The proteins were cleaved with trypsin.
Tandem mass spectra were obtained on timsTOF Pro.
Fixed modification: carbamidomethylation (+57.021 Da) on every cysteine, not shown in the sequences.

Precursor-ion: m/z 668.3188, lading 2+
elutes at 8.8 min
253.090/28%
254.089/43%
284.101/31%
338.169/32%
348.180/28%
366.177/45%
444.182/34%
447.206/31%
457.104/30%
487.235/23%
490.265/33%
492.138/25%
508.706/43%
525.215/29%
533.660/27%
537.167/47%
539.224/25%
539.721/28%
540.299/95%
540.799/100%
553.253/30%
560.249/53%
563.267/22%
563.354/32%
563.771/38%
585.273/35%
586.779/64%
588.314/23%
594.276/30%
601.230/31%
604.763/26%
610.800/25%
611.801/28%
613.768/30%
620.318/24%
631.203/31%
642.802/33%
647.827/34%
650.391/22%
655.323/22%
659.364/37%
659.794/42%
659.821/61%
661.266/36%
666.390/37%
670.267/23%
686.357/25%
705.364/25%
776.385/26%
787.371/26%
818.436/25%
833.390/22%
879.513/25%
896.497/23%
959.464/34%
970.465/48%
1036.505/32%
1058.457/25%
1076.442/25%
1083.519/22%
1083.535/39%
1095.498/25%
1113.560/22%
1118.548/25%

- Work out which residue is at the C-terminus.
  Lysine (K)

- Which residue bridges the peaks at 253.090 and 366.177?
  The match is leucine or isoleucine (L/I): gap 113.087, residue mass 113.084.

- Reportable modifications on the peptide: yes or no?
  No modification to report.

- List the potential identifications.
  #1 DHLGHINECLK (very strong)

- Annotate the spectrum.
  y6 (776.385), y8 (970.465), y9 (1083.535), y10++ (610.800), b2 (253.090), b3 (366.177), b5 (560.249), b7 (787.371), b9 (1076.442), b6-H2O (655.323)

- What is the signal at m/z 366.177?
  That's b3 at m/z 366.177, in other words the first 3 residues (DHL), charge 1+.

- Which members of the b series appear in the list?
  b2, b3, b5, b7 and b9.

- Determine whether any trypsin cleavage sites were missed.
  It has none.